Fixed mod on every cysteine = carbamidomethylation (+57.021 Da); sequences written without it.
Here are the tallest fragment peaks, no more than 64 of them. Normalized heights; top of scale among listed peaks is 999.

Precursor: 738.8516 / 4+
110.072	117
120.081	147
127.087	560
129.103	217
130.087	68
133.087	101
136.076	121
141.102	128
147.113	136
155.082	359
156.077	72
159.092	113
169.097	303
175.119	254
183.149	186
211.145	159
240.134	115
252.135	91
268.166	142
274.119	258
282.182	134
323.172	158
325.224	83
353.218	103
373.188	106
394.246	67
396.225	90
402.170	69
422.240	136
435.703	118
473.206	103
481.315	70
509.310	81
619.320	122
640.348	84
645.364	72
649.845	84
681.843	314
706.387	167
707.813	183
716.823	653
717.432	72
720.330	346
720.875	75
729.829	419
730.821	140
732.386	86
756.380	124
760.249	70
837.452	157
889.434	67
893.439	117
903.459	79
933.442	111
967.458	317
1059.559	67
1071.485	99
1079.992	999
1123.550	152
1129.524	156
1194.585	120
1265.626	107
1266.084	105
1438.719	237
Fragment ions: 175.12: y1, 645.36: y5, 889.43: y7, 1079.99: y18 2+, 720.33: y18 3+, 1129.52: y19 2+, 1266.08: y21 2+, 933.44: y24 3+, 155.08: b2, 252.14: b3, 323.17: b4, 422.24: b5, 1071.49: y18-NH3 2+, 127.09: a2, 394.25: a5, 268.17: int PAV, 373.19: int VSW, 640.35: int PAVSWV, 159.09: imm. W
Proposed sequence: GPPAVSWVPEEGEKLDQEDEDQVKDR (prob. 0.90)
Molecular formula: C126H194N34O48
Precursor error: -0.4 ppm
Explained intensity: 37%
Protein: Sodium- and chloride-dependent betaine transporter (SLC6A12, P48065)
Residues: 11-36
Precursor neutral mass: 2951.377 Da
Residues whose order the peaks leave open: G1-P2, S6-W7, P9-D19, E20-D21, Q22-D25

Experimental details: The sample was sourced from Homo sapiens. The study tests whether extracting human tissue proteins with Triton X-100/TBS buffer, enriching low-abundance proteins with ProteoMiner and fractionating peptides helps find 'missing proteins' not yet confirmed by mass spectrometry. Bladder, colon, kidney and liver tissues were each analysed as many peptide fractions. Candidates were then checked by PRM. Conditions of this sample: material: kidney tissue; method: LC-MS/MS, Q Exactive HF. Peptides were fragmented with HCD.